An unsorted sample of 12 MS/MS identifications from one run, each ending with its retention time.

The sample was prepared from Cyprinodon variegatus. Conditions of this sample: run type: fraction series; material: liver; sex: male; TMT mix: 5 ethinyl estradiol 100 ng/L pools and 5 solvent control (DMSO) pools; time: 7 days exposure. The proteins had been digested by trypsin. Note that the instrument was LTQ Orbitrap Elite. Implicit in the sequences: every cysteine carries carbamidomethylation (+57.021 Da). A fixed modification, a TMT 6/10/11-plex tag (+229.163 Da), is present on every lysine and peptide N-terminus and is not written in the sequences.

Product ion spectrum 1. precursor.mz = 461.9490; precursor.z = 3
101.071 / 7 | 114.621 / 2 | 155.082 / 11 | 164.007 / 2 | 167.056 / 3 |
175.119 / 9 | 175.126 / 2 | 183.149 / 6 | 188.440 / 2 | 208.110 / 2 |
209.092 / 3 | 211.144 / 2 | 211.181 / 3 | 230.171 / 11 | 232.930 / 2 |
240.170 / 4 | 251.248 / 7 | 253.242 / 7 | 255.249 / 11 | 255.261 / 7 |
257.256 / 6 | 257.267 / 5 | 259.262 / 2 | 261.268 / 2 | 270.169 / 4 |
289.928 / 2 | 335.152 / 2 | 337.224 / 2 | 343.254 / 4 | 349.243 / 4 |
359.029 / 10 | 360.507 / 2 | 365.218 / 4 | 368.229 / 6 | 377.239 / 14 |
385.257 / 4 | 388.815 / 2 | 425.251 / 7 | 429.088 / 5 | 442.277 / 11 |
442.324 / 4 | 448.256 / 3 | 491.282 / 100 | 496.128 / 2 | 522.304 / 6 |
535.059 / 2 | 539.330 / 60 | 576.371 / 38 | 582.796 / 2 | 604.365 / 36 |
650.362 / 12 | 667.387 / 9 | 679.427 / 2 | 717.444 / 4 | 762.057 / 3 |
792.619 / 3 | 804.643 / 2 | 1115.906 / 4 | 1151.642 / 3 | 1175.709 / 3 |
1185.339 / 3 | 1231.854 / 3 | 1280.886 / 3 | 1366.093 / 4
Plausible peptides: {"FNIIQPGPIR": "99%"}
Fragment annotation: 101.071: immonium Q; 155.082: PG internal; 175.119: y1; 183.149: PI-CO internal; 211.144: PI internal; 230.171: whole tag; 270.169: y5++; 349.243: a1; 365.218: PGPI internal; 368.229: y3-NH3; 377.239: b1; 385.257: y3; 425.251: y4-NH3; 442.277: y4; 491.282: b2; 522.304: y5-NH3; 539.330: y5; 576.371: a3; 604.365: b3; 650.362: y6-NH3; 667.387: y6; 717.444: b4
Recorded at 124.1 min

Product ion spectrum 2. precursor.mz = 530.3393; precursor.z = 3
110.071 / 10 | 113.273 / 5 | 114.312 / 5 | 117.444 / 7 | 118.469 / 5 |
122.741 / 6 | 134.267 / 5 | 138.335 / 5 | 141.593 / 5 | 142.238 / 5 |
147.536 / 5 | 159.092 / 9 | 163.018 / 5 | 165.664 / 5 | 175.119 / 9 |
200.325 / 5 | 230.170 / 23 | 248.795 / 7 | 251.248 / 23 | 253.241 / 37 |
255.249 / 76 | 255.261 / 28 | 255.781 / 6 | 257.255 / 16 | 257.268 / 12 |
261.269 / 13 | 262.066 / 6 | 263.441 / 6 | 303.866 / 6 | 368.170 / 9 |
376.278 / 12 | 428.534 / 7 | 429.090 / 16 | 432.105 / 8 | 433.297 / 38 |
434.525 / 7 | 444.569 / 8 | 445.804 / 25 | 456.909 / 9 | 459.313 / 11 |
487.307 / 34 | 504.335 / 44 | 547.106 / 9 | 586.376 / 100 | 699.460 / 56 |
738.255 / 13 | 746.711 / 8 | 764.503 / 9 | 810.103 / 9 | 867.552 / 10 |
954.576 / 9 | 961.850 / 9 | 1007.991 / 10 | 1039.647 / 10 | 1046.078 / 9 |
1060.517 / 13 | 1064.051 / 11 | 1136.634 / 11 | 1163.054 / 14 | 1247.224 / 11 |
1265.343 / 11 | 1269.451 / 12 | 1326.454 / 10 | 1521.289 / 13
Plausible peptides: {"GSLVIVSSIAGK": "99%"}
Fragment annotation: 230.170: whole tag; 376.278: y1; 433.297: y2; 459.313: a3; 487.307: b3; 504.335: y3; 586.376: b4; 699.460: b5; 867.552: b7-H2O; 954.576: b8-H2O
Recorded at 130.4 min

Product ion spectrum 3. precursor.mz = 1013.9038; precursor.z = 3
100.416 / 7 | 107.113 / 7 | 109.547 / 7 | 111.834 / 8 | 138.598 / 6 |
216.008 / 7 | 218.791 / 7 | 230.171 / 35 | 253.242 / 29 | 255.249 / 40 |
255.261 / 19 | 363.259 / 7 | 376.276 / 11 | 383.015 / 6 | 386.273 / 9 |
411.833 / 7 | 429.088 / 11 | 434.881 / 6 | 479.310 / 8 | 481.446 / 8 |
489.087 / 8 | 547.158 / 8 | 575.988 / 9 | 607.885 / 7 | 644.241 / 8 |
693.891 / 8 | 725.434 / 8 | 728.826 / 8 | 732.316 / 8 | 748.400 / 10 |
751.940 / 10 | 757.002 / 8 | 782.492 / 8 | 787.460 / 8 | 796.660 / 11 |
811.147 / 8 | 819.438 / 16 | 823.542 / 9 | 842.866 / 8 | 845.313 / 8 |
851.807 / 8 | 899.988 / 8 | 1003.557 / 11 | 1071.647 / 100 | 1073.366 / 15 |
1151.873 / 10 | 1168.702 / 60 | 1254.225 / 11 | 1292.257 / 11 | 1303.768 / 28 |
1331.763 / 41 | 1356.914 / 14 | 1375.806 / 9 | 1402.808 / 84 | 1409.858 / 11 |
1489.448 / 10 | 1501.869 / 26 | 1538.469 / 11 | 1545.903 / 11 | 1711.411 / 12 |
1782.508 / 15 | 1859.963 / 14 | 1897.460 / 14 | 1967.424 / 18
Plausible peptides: {"RLPFLTNPYAVAITSYALANEEK": "99%"}
Fragment annotation: 230.171: whole tag; 376.276: y1; 386.273: b1; 479.310: b6++; 748.400: y4; 819.438: y5; 1003.557: y7; 1071.647: b7; 1168.702: b8; 1303.768: a9; 1331.763: b9; 1402.808: b10; 1501.869: b11
Recorded at 176.8 min

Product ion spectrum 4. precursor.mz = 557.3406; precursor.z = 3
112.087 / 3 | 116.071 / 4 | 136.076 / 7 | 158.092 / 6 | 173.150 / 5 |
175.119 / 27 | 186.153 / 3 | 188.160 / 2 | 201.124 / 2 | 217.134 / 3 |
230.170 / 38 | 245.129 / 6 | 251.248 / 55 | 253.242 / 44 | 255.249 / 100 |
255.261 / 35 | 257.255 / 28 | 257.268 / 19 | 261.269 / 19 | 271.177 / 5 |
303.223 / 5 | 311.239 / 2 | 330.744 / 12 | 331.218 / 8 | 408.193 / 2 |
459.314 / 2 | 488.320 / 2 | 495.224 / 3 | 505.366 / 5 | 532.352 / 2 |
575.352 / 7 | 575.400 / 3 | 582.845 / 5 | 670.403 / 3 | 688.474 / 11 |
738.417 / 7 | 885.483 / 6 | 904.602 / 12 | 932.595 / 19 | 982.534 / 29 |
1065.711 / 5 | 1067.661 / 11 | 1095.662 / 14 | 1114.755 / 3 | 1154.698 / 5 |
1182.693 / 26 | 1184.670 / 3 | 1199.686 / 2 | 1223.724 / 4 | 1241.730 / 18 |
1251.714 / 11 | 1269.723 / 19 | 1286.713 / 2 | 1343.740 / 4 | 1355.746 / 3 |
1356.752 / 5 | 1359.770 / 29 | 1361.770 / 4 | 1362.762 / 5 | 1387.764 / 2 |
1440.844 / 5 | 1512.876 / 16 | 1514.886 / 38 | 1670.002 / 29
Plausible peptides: {"TKPFYSSLLR": "99%"}
Fragment annotation: 112.087: immonium R-NH3; 136.076: immonium Y; 158.092: y1-NH3; 175.119: y1; 230.170: whole tag; 271.177: y2-NH3; 303.223: a1; 331.218: b1; 408.193: PFY internal; 488.320: y4; 495.224: PFYS internal; 575.352: y5; 582.845: b6-H2O++; 670.403: y9++; 688.474: b2; 738.417: y6; 885.483: y7; 904.602: a4; 932.595: b4; 982.534: y8; 1067.661: a5; 1095.662: b5; 1154.698: a6; 1182.693: b6; 1241.730: a7; 1251.714: b7-H2O; 1269.723: b7; 1670.002: precursor
Recorded at 104.1 min

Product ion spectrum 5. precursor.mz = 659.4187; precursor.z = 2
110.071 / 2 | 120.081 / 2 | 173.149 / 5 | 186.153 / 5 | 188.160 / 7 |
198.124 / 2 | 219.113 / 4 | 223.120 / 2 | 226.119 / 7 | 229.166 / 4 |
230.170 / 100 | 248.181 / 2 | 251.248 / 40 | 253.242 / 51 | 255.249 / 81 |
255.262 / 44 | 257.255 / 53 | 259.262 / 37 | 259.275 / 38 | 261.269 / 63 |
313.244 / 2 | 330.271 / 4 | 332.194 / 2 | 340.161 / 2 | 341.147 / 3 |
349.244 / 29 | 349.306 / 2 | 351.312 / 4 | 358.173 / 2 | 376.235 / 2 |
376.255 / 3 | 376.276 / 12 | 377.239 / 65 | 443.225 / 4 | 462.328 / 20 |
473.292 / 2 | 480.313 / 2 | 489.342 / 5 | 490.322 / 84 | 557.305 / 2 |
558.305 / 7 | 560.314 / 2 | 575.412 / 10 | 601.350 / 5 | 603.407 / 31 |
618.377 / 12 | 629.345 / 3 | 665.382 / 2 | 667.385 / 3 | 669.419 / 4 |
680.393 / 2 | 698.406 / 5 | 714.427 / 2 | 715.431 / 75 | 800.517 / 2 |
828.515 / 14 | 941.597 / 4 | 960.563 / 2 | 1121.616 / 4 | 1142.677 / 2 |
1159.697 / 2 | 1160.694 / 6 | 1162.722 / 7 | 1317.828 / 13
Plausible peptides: {"FLLPQNK": "99%"}
Fragment annotation: 120.081: immonium F; 230.170: whole tag; 340.161: PQN internal; 349.244: a1; 376.276: y1; 377.239: b1; 462.328: a2; 473.292: y2-NH3; 490.322: b2; 575.412: a3; 601.350: y3-NH3; 603.407: b3; 618.377: y3; 698.406: y4-NH3; 715.431: y4; 828.515: b5; 941.597: y6; 1317.828: precursor
Recorded at 114.2 min

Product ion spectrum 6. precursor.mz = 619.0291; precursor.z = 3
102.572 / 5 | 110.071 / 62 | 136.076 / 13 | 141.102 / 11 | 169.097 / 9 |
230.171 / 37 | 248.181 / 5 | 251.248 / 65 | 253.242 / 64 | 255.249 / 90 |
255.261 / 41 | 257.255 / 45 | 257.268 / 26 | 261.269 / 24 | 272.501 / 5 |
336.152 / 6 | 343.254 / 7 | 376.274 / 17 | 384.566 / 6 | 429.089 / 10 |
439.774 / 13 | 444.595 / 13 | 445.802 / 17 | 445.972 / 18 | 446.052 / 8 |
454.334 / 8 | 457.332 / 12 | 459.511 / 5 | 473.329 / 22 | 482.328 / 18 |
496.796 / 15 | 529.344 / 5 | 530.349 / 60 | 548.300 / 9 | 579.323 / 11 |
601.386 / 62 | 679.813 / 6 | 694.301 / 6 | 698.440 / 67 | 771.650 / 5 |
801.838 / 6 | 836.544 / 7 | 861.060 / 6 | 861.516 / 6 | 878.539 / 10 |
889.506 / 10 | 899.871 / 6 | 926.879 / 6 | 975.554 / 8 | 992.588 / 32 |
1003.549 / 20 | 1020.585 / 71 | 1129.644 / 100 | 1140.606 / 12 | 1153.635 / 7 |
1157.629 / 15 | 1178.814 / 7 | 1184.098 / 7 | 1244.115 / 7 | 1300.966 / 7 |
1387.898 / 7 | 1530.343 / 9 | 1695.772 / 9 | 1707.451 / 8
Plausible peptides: {"LRPFYNHPAGPK": "99%"}
Fragment annotation: 110.071: immonium H; 136.076: immonium Y; 230.171: whole tag; 343.254: b1; 376.274: y1; 473.329: y2; 482.328: b2-NH3; 530.349: y3; 548.300: y8-NH3++; 579.323: b7++; 601.386: y4; 698.440: y5; 889.506: b5-NH3; 992.588: a6; 1003.549: b6-NH3; 1020.585: b6; 1129.644: a7; 1140.606: b7-NH3; 1157.629: b7
Recorded at 70.3 min

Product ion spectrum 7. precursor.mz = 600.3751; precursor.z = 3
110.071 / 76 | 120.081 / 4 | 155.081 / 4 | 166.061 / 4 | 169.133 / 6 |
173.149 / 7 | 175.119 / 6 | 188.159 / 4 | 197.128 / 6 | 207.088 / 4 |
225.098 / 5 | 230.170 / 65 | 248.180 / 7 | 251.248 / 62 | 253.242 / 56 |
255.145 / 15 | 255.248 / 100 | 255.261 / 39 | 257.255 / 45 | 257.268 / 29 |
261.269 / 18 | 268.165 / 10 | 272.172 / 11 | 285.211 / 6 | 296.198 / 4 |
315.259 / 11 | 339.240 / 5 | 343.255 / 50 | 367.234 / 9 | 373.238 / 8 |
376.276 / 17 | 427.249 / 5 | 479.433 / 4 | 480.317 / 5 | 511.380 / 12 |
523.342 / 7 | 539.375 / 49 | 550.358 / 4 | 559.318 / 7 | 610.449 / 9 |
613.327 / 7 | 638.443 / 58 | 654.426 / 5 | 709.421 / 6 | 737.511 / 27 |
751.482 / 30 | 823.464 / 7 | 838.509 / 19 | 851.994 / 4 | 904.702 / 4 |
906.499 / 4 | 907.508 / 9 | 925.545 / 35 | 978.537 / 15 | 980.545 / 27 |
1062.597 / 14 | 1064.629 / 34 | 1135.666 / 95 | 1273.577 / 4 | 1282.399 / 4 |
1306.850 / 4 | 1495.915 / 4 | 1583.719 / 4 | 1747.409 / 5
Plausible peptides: {"LPVVVHSSPGLVLPR": "99%"}
Fragment annotation: 110.071: immonium H; 175.119: y1; 230.170: whole tag; 255.145: y2-NH3; 268.165: PGL internal; 272.172: y2; 296.198: PVV internal; 315.259: a1; 343.255: b1; 367.234: PGLV internal; 480.317: PGLVL internal; 511.380: a3; 539.375: b3; 610.449: a4; 638.443: b4; 654.426: y6; 737.511: b5; 751.482: y7; 838.509: y8; 925.545: y9; 1062.597: y10
Recorded at 119.5 min

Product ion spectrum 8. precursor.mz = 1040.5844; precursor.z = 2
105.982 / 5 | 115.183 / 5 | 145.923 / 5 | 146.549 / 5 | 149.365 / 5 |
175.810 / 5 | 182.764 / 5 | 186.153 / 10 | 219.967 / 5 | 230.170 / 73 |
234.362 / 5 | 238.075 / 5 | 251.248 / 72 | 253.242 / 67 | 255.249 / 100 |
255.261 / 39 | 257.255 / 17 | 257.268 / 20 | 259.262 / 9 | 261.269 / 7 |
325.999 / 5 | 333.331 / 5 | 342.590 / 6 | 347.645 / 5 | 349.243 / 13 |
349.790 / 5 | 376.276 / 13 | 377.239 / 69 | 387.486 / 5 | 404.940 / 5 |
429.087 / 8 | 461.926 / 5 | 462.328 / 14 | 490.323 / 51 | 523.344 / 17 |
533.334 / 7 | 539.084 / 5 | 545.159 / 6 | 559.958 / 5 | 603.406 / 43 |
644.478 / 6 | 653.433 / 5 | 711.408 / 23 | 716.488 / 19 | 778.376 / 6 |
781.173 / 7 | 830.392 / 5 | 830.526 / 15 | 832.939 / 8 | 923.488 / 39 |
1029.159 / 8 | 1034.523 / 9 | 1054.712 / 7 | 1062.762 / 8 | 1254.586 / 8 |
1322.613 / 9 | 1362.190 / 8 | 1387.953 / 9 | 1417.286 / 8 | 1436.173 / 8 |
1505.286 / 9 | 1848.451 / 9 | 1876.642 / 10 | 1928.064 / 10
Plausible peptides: {"FLILNAQQPDGMFK": "99%"}
Fragment annotation: 230.170: whole tag; 349.243: a1; 376.276: y1; 377.239: b1; 462.328: a2; 490.323: b2; 523.344: y2; 603.406: b3; 711.408: y4; 716.488: b4; 830.526: b5; 923.488: y6; 1034.523: y7-NH3
Recorded at 164.5 min

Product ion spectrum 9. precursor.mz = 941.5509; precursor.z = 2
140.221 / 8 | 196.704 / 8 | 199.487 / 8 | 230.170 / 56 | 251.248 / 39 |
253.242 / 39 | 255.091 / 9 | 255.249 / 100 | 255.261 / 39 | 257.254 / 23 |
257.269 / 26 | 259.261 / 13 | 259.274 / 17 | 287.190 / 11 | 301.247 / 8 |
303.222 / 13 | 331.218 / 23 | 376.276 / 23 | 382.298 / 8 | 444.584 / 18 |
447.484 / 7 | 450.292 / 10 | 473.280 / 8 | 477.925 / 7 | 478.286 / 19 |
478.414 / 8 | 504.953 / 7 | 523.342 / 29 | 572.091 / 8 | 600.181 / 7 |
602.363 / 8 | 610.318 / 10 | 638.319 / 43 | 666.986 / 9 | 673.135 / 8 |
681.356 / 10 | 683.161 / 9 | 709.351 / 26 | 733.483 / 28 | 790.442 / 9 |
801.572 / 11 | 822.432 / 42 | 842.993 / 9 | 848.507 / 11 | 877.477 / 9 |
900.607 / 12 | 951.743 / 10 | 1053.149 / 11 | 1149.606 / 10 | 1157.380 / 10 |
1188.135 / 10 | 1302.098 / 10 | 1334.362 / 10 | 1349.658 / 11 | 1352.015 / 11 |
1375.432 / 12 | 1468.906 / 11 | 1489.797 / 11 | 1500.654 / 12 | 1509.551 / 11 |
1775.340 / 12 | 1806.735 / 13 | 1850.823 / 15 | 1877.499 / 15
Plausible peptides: {"TFCALVLDPIFK": "99%"}
Fragment annotation: 230.170: whole tag; 303.222: a1; 331.218: b1; 376.276: y1; 450.292: a2; 478.286: b2; 523.342: y2; 610.318: a3; 638.319: b3; 681.356: a4; 709.351: b4; 733.483: y4; 822.432: b5; 848.507: y5; 1149.606: b8
Recorded at 179.8 min

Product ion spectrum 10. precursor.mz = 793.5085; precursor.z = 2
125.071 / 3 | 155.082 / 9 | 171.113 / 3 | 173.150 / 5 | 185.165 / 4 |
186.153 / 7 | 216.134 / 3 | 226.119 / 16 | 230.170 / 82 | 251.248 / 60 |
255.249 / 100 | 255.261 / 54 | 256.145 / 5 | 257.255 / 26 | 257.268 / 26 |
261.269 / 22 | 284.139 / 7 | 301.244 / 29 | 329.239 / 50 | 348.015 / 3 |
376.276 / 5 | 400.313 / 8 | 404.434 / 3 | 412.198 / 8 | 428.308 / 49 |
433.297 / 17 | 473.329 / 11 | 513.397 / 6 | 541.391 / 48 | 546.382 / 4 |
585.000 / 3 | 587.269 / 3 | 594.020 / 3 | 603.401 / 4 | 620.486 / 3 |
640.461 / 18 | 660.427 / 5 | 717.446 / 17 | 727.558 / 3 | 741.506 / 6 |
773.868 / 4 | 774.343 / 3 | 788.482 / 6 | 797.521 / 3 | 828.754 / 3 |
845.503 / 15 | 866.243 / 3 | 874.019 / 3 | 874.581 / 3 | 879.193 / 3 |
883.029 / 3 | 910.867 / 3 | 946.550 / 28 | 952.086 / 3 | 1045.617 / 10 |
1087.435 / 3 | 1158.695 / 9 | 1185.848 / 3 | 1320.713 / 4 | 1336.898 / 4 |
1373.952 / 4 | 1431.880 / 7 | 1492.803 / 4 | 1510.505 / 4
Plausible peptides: {"VVLVTGAGGGLGK": "99%"}
Fragment annotation: 230.170: whole tag; 301.244: a1; 329.239: b1; 376.276: y1; 400.313: a2; 428.308: b2; 433.297: y2; 513.397: a3; 541.391: b3; 546.382: y3; 603.401: y4; 640.461: b4; 660.427: y5; 717.446: y6; 741.506: b5; 788.482: y7; 845.503: y8; 946.550: y9; 1045.617: y10; 1158.695: y11
Recorded at 117.3 min

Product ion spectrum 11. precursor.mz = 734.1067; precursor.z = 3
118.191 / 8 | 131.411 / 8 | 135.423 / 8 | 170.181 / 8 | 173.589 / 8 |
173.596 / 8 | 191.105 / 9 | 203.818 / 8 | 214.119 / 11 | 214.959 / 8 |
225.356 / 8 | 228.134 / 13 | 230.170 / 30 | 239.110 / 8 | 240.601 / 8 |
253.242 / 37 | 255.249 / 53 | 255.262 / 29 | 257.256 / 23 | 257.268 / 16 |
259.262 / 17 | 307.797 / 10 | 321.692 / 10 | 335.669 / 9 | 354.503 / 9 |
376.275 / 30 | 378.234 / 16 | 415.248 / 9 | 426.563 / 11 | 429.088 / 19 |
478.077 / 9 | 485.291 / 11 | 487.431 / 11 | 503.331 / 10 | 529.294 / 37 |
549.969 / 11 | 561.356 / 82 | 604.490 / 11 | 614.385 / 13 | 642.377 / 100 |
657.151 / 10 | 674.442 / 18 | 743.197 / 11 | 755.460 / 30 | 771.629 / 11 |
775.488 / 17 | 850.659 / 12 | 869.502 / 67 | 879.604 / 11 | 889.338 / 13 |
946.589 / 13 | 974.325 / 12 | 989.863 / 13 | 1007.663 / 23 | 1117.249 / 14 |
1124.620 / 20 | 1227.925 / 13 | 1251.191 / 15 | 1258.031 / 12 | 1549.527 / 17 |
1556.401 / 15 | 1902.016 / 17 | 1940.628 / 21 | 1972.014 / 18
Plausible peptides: {"QGNIINVSSLVATIGQK": "99%"}
Fragment annotation: 230.170: whole tag; 376.275: y1; 415.248: b2; 529.294: b3; 561.356: y3; 614.385: a4; 642.377: b4; 674.442: y4; 755.460: b5; 775.488: y5; 869.502: b6; 1124.620: b9-H2O
Recorded at 164.0 min

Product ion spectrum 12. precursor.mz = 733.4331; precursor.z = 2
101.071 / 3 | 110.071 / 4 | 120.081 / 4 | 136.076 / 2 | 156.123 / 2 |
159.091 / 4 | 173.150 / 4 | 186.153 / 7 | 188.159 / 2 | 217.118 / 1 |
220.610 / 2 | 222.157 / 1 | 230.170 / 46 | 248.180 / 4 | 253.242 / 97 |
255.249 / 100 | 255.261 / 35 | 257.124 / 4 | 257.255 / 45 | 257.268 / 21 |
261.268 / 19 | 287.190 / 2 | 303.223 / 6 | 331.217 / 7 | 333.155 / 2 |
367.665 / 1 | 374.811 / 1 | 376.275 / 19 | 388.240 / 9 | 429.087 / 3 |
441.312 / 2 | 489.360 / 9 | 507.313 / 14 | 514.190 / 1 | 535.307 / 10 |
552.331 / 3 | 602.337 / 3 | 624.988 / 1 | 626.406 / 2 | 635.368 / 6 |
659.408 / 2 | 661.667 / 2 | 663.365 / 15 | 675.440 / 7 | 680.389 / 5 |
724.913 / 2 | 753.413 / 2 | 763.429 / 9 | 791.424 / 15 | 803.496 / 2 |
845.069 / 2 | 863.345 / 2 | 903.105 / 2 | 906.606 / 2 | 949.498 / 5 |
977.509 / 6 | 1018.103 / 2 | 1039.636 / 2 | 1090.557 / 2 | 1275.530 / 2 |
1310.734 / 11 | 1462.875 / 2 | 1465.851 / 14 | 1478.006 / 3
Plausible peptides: {"TGFQQWLK": "99%"}
Fragment annotation: 101.071: immonium Q; 120.081: immonium F; 159.091: immonium W; 230.170: whole tag; 303.223: a1; 331.217: b1; 333.155: GFQ internal; 376.275: y1; 388.240: b2; 489.360: y2; 507.313: a3; 535.307: b3; 635.368: a4; 663.365: b4; 675.440: y3; 724.913: precursor-NH3++; 763.429: a5; 791.424: b5; 803.496: y4; 977.509: b6; 1465.851: precursor
Recorded at 126.0 min